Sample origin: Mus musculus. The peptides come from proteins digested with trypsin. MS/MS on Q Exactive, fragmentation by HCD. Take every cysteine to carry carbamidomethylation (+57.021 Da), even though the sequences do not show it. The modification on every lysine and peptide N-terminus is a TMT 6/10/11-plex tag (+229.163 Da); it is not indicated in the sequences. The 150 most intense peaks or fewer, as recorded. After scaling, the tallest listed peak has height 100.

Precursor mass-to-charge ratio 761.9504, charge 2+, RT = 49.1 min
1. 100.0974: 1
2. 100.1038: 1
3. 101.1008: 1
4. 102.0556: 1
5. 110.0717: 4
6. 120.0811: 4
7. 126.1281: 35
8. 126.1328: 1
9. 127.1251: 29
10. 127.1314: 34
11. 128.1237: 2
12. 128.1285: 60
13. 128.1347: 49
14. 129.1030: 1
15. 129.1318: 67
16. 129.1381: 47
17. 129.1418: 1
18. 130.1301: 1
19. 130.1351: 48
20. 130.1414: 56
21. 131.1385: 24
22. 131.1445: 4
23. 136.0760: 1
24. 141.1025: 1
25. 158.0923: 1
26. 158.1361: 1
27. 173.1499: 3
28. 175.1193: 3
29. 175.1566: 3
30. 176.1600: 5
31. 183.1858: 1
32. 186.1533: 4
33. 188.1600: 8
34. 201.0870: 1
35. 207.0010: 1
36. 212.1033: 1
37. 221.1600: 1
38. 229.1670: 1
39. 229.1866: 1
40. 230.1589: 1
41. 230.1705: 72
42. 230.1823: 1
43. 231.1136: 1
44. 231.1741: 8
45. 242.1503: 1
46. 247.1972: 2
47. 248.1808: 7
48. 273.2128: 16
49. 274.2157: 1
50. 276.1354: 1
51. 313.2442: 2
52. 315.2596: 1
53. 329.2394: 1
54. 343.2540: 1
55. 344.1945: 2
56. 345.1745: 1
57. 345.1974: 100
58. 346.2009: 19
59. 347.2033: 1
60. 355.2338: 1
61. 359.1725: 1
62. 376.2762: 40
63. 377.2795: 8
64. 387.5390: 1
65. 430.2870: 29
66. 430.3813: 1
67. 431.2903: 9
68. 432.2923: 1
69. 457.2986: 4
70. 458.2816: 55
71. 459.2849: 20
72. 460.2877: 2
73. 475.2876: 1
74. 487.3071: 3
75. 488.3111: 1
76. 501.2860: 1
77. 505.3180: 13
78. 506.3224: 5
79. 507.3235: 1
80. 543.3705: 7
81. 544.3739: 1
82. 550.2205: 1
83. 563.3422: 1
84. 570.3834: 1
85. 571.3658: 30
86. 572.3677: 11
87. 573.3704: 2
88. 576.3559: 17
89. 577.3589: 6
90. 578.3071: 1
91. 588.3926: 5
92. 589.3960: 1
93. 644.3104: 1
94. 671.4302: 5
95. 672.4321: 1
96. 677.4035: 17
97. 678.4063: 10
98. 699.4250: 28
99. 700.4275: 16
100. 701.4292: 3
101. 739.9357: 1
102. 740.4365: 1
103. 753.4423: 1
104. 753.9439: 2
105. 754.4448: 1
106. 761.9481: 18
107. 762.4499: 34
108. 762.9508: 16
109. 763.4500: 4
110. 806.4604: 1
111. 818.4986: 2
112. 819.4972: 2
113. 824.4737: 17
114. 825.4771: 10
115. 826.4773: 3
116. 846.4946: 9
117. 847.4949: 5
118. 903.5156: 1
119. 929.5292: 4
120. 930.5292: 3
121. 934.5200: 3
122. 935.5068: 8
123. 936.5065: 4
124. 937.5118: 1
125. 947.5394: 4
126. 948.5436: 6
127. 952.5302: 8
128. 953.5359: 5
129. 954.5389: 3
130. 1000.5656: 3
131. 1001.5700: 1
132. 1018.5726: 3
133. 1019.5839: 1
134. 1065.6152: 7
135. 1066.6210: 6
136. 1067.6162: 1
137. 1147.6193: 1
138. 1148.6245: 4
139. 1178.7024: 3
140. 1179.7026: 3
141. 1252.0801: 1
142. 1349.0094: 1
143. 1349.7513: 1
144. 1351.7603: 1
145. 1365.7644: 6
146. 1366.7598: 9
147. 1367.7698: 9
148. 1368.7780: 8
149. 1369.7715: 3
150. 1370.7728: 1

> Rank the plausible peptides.
DIIQFTAEK
Conf.: 0.99

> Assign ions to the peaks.
102.0556 E immonium
120.0811 F immonium
126.1281 reporter ion
126.1328 reporter ion
127.1251 reporter ion
127.1314 reporter ion
128.1237 reporter ion
128.1285 reporter ion
128.1347 reporter ion
129.1318 reporter ion
129.1381 reporter ion
129.1418 reporter ion
130.1301 reporter ion
130.1351 reporter ion
130.1414 reporter ion
131.1385 reporter ion
131.1445 reporter ion
201.0870 internal AE
230.1705 cleaved tag
231.1741 cleaved tag M+1
242.1503 internal IQ
276.1354 internal QF
345.1974 b1
346.2009 b1 M+1
347.2033 b1 M+2
355.2338 internal IIQ
376.2762 y1
377.2795 y1 M+1
430.2870 a2
431.2903 a2 M+1
432.2923 a2 M+2
458.2816 b2
459.2849 b2 M+1
460.2877 b2 M+2
487.3071 y2-H2O
488.3111 y2-H2O M+1
505.3180 y2
506.3224 y2 M+1
507.3235 y2 M+2
543.3705 a3
544.3739 a3 M+1
571.3658 b3
572.3677 b3 M+1
573.3704 b3 M+2
576.3559 y3
577.3589 y3 M+1
671.4302 a4
672.4321 a4 M+1
677.4035 y4
678.4063 y4 M+1
699.4250 b4
700.4275 b4 M+1
701.4292 b4 M+2
753.4423 precursor-NH3++
761.9481 precursor++
806.4604 y5-H2O
818.4986 a5
819.4972 a5 M+1
824.4737 y5
825.4771 y5 M+1
826.4773 y5 M+2
846.4946 b5
847.4949 b5 M+1
929.5292 b6-H2O
930.5292 b6-H2O M+1
934.5200 y6-H2O
935.5068 y6-NH3
936.5065 y6-NH3 M+1
937.5118 y6-NH3 M+2
947.5394 b6
952.5302 y6
953.5359 y6 M+1
954.5389 y6 M+2
1000.5656 b7-H2O
1001.5700 b7-H2O M+1
1018.5726 b7
1019.5839 b7 M+1
1065.6152 y7
1066.6210 y7 M+1
1067.6162 y7 M+2
1147.6193 b8
1178.7024 y8
1179.7026 y8 M+1

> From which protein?
Molybdopterin synthase catalytic subunit (Mocs2, Q9Z223), residues 45 to 53.

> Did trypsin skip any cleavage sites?
Missed cleavages: none.

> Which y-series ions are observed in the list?
y1, y2, y3, y4, y5, y6, y7 and y8.